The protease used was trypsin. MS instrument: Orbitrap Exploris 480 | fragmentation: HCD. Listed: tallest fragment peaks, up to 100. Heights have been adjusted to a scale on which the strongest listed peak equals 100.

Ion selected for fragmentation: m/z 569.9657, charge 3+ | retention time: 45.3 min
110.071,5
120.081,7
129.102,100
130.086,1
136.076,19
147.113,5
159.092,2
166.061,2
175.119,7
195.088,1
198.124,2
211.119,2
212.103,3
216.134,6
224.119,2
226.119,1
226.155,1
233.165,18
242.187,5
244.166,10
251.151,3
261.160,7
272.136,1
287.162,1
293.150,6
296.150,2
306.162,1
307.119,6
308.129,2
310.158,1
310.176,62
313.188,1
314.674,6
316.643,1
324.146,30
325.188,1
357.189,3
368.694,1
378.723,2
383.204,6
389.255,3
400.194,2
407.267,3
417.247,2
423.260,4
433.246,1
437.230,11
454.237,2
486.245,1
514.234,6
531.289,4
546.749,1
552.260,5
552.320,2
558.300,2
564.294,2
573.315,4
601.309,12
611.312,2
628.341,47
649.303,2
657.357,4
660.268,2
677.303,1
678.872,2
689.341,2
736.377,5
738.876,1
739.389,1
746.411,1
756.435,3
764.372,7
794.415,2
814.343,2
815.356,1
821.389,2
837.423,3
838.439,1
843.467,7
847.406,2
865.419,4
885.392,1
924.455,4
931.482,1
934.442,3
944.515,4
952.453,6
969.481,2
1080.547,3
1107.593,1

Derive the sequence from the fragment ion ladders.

The 3+ precursor at m/z 569.9657 corresponds to a neutral mass of 1706.875 Da.

y-ion ladder, read starting at the C-terminus, from H2O plus a proton (19.018):
y1 175.119: +156.101 = R
y3 417.247: +242.128 = perhaps E + L/I, or K + N (order unknown)
y4 531.289: +114.042 = N
y5 628.341: +97.052 = P
y6 756.435: +128.094 = K
y7 843.467: +87.032 = S
y8 944.515: +101.048 = T
The whole peptide (MH+) lies 763.37 above the last y ion, matching an open gap

b ladder, read from the N-terminal end, beginning with a proton (1.007):
b 357.189: +356.182 = an open gap
b 454.237: +97.048 = P
b 601.309: +147.072 = F
b 764.372: +163.063 = Y
b 865.419: +101.047 = T
b 952.453: +87.034 = S
b 1080.547: +128.094 = K

From these steps alone: {356.182}PFYTSKPN{242.128}R.

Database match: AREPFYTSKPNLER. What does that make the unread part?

ARE accounts for the 356.182 gap (calc. 356.181).
LE accounts for the 242.128 gap (calc. 242.127).
The peptide's calculated mass is 1706.874 Da.

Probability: 99%
Fragment ions: 175.119 y1, 417.247 y3, 531.289 y4, 628.341 y5, 314.674 y5(2+), 756.435 y6, 378.723 y6(2+), 843.467 y7, 944.515 y8, 357.189 b3, 454.237 b4, 601.309 b5, 764.372 b6, 865.419 b7, 952.453 b8, 1080.547 b9, 611.312 y5-NH3, 306.162 y5-NH3(2+), 211.119 b2-NH3, 847.406 b7-H2O, 934.442 b8-H2O, 573.315 a5, 736.377 a6, 837.423 a7, 924.455 a8, 564.294 precursor-NH3(3+), 313.188 SKP internal, 325.188 PNL internal, 383.204 REP internal, 120.081 imm(F), 136.076 imm(Y)